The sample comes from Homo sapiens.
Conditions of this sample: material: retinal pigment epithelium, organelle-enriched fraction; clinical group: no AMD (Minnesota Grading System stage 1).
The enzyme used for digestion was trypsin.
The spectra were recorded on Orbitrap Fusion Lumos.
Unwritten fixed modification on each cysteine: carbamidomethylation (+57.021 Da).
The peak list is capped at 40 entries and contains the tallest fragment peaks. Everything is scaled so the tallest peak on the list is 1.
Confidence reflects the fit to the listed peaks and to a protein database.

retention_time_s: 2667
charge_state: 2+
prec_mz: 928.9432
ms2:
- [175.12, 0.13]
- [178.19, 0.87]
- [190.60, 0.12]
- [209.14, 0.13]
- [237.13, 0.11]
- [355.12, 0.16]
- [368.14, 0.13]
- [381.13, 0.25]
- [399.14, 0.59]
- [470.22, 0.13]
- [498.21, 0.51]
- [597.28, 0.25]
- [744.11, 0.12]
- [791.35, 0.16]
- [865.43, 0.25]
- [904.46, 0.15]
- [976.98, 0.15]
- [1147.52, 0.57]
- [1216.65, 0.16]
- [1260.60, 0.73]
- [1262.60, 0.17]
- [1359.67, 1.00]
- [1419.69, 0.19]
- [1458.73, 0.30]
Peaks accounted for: 175.12 (y(1) +R); 791.35 (y(6)); 1147.52 (y(9) +NEI); 1260.60 (y(10) +I); 1359.67 (y(11) +V); 1458.73 (y(12) +V); 399.14 (b(3) +CTH); 498.21 (b(4) +V); 597.28 (b(5) +V); 381.13 (b(3)-H2O); 470.22 (a(4)); 209.14 (internal HV-CO); 237.13 (internal HV)
Putative peptide: CTHVVINEITQEEER [90%]
Mods: only the fixed ones | Molecular formula: C76H125N23O29S | Precursor error: -0.9 ppm | Share of listed intensity explained: 66% | Source protein: Anoctamin-6 (ANO6, Q4KMQ2) | Organism: Homo sapiens | Observed mass: 1855.872 Da | Order taken from the database: C1-H3, N7-I9, T10-E14